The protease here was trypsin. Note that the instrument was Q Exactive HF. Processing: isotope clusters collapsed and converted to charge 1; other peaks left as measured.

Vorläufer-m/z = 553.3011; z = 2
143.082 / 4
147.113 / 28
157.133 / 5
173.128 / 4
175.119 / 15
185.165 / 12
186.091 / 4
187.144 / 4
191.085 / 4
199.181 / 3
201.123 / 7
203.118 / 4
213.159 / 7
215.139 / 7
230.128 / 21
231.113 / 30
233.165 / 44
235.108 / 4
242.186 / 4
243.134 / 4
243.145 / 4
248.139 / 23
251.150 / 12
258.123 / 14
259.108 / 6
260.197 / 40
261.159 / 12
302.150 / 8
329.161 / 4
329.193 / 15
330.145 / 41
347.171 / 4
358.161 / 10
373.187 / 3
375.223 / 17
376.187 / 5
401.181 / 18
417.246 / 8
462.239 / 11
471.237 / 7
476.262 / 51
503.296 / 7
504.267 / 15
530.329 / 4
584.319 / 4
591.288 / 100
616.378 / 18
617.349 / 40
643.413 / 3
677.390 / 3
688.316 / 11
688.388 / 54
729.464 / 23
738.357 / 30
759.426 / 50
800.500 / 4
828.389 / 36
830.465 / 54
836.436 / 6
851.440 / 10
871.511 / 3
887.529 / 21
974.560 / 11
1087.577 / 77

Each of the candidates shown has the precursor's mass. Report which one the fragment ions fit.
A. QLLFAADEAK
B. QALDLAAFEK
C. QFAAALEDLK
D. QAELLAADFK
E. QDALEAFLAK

It's C: QFAAALEDLK.

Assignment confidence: 0.90
Peak identities: 147.113 y1, 260.197 y2, 375.223 y3, 504.267 y4, 617.349 y5, 688.388 y6, 759.426 y7, 830.465 y8, 347.171 b3, 242.186 y2-H2O, 258.123 b2-H2O, 259.108 b2-NH3, 329.161 b3-H2O, 330.145 b3-NH3, 401.181 b4-NH3, 471.237 b5-H2O, 584.319 b6-H2O, 828.389 b8-H2O, 248.139 a2, 143.082 internal AA, 215.139 internal LE-CO, 243.134 internal LE, 358.161 internal LED